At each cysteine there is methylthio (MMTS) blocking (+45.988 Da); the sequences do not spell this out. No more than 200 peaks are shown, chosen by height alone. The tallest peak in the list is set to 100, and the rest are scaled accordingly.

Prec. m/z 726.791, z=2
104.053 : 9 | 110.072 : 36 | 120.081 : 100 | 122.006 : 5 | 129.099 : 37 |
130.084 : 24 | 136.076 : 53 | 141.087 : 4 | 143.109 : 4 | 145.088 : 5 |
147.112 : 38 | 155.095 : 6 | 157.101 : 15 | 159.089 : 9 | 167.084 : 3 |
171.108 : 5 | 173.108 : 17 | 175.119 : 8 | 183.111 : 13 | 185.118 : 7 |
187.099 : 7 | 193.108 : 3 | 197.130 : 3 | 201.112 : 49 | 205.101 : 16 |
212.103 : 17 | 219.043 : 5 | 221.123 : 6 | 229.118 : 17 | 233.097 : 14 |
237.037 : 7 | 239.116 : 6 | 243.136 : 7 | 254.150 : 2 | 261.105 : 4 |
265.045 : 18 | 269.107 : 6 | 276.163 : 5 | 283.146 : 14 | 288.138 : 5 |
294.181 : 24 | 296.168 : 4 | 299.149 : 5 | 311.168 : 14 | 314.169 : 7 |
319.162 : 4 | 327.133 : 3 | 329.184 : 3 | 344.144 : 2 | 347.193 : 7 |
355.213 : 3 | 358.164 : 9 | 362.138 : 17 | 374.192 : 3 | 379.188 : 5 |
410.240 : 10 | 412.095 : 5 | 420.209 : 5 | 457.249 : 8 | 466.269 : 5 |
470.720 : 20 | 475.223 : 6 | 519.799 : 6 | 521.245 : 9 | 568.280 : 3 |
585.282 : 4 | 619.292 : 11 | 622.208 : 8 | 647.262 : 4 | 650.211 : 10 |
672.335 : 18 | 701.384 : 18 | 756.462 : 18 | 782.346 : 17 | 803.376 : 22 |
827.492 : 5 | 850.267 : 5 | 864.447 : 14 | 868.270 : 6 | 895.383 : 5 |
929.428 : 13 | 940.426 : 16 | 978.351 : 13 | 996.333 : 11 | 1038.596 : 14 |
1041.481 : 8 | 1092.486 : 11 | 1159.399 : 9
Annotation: M immonium (104.053) | H immonium (110.072) | F immonium (120.081) | y1-NH3 (130.084) | Y immonium (136.076) | y1 (147.112) | a2 (237.037) | internal-TH (239.116) | internal-HM (269.107) | y2 (294.181) | b3 (412.095) | y3 (457.249) | y7²⁺ (470.720) | y8²⁺ (521.245) | y4-NH3 (568.280) | a5 (622.208) | b5 (650.211) | y5 (672.335) | y6 (803.376) | b7-H2O (850.267) | b7 (868.270) | y7 (940.426) | b8 (996.333) | y8 (1041.481) | b9 (1159.399)
Suggested sequence: CDFTHMSQYFK
Confidence: 0.99
Theoretical neutral mass: 1451.5672 Da | Order taken from the database: C1-F3
Apparently also in the isolation window: EALLGAVTVTADPNAPNVVVTK [z=3] - b3 (314.169) | y7 (756.462) | y8 (827.492) | y10 (1038.596)

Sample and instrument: Organism(s): Gallus gallus. Experimental condition: strain: specific-pathogen-free White Leghorn; material: spleen; time: 4 days post-infection. Cleaved with trypsin. Acquisition instrument: Q Exactive.